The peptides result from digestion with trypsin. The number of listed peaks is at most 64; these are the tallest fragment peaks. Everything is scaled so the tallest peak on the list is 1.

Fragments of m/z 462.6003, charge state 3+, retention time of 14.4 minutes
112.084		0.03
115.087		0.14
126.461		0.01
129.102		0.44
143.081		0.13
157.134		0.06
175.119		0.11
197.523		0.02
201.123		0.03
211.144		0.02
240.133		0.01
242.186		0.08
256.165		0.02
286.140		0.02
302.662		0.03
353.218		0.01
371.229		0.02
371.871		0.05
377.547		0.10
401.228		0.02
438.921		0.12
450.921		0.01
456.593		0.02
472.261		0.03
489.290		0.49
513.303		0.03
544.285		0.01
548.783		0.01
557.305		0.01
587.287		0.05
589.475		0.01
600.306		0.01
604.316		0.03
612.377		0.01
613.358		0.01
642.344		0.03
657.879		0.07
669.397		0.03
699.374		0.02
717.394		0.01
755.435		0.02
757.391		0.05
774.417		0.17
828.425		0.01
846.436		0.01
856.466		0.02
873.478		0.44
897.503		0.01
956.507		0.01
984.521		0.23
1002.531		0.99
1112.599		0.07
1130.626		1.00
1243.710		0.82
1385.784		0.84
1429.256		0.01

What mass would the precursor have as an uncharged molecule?
1384.779 Da. Working: subtract the proton mass 1.00728 from the m/z, then multiply by 3.

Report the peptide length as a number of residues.
Its length is 13 residues.

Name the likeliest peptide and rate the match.
AALKEVGLDASRR
Reliability: high

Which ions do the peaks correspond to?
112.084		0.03 ?
115.087		0.14 a2
126.461		0.01 ?
129.102		0.44 ?
143.081		0.13 b2
157.134		0.06 ?
175.119		0.11 y1
197.523		0.02 ?
201.123		0.03 ?
211.144		0.02 ?
240.133		0.01 ?
242.186		0.08 int LK
256.165		0.02 b3
286.140		0.02 int EVG
302.662		0.03 y5(2+)
353.218		0.01 int LKE-H2O
371.229		0.02 int LKE
371.871		0.05 ?
377.547		0.10 y10(3+)
401.228		0.02 y3-NH3
438.921		0.12 y12(3+)
450.921		0.01 ?
456.593		0.02 precursor-H2O(3+)
472.261		0.03 y4-NH3
489.290		0.49 y4
513.303		0.03 b5
544.285		0.01 ?
548.783		0.01 ?
557.305		0.01 y10-NH3(2+)
587.287		0.05 y5-NH3
589.475		0.01 ?
600.306		0.01 ?
604.316		0.03 y5
612.377		0.01 b6
613.358		0.01 y11-H2O(2+)
642.344		0.03 ?
657.879		0.07 y12(2+)
669.397		0.03 b7
699.374		0.02 ?
717.394		0.01 y6
755.435		0.02 ?
757.391		0.05 y7-NH3
774.417		0.17 y7
828.425		0.01 ?
846.436		0.01 ?
856.466		0.02 y8-NH3
873.478		0.44 ?
897.503		0.01 b9
956.507		0.01 ?
984.521		0.23 y9-H2O
1002.531		0.99 y9
1112.599		0.07 ?
1130.626		1.00 y10
1243.710		0.82 y11
1385.784		0.84 precursor
1429.256		0.01 ?